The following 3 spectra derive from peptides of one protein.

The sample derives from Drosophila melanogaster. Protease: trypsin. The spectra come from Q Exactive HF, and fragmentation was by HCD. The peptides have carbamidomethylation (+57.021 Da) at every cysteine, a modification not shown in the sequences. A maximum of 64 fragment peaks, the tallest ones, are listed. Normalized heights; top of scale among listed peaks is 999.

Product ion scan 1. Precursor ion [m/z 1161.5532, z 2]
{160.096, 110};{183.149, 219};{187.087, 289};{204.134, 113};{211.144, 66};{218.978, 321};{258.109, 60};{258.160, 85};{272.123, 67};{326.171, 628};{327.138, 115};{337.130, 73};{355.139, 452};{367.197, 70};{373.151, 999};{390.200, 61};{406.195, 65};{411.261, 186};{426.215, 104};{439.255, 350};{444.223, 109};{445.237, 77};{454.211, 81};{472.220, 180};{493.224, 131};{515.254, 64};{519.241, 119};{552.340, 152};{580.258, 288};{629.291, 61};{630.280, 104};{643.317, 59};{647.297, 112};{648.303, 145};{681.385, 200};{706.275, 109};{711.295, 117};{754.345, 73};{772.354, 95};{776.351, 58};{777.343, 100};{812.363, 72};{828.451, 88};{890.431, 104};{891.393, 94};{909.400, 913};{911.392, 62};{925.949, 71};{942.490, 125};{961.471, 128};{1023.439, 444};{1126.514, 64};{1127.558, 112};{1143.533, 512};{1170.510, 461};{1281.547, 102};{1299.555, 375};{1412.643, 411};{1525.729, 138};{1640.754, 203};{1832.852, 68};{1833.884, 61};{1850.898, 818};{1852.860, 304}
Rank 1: EGWVPIDILEFNPTMSSSN[+0.9840]GK [highly likely]
Peaks accounted for: {"373.151": "b3", "909.400": "y9", "1850.898": "y17", "326.171": "PID internal", "1170.510": "y11", "355.139": "b3-H2O", "1023.439": "y10", "1412.643": "y13", "1299.555": "y12", "439.255": "PIDI internal", "580.258": "y6", "183.149": "PI-CO internal", "1640.754": "y15", "681.385": "PIDILE internal", "472.220": "b4", "552.340": "PIDIL internal", "1525.729": "y14", "493.224": "y5", "711.295": "y7", "204.134": "y2", "444.223": "a4", "1281.547": "y12-H2O", "891.393": "y9-H2O", "454.211": "b4-H2O", "812.363": "y15-NH3^2", "925.949": "y17^2", "211.144": "PI internal", "406.195": "y4"}

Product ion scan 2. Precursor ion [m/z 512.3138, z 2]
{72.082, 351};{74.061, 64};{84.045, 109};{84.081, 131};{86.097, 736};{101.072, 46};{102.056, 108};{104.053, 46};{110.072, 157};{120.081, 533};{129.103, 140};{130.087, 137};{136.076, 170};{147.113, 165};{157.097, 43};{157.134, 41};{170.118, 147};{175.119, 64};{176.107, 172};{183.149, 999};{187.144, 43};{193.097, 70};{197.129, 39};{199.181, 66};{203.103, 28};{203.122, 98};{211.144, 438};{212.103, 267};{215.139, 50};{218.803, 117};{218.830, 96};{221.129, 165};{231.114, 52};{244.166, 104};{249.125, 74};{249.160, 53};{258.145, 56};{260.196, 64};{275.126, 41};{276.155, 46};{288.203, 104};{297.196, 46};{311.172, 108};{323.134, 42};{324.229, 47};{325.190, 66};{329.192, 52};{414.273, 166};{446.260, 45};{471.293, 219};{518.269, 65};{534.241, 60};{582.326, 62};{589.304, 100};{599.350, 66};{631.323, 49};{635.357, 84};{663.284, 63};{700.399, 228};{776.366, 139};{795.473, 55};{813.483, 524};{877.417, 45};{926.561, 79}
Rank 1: PILTQGPGLK [almost certain]
Peaks accounted for: {"183.149": "a2", "86.097": "L/I immonium", "813.483": "y8", "211.144": "b2", "212.103": "GPG internal", "700.399": "y7", "471.293": "y5", "414.273": "y4", "147.113": "y1", "129.103": "y1-H2O", "130.087": "y1-NH3", "84.081": "K-NH3 immonium", "84.045": "Q-NH3 immonium", "926.561": "y9", "599.350": "y6", "325.190": "GPGL internal", "74.061": "T immonium", "260.196": "y2", "582.326": "y6-NH3", "795.473": "y8-H2O", "215.139": "LT internal", "324.229": "b3", "101.072": "Q immonium", "187.144": "LT-CO internal", "197.129": "LT-H2O internal"}

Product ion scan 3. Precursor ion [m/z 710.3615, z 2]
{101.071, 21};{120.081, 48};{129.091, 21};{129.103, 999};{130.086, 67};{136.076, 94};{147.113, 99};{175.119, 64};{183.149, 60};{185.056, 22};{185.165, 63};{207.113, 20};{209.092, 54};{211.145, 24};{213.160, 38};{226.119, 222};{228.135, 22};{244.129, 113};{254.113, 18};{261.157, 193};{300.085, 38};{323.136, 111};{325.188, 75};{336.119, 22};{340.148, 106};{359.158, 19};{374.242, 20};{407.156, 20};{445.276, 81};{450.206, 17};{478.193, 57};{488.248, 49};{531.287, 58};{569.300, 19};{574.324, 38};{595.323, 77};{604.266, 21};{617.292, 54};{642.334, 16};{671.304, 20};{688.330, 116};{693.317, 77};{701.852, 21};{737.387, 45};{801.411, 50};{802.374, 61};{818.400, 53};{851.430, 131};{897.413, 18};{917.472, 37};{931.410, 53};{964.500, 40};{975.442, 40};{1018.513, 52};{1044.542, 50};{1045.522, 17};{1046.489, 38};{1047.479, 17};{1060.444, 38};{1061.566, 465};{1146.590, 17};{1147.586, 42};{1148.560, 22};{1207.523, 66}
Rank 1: DDKPINYEAINK [almost certain]
Peaks accounted for: {"129.103": "y1-H2O", "1061.566": "y9", "261.157": "y2", "851.430": "y7", "688.330": "PINYEA internal", "244.129": "y2-NH3", "147.113": "y1", "136.076": "Y immonium", "445.276": "y4", "325.188": "PIN internal", "130.086": "y1-NH3", "531.287": "y9^2", "478.193": "NYEA internal", "617.292": "PINYE internal", "1044.542": "y9-NH3", "737.387": "y6", "975.442": "b8", "574.324": "y5", "1046.489": "b9", "701.852": "precursor-NH3^2", "407.156": "NYE internal", "374.242": "y3", "569.300": "b5", "359.158": "b3"}

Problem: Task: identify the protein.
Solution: Protein Obscurin (Obsc, A8DYP0).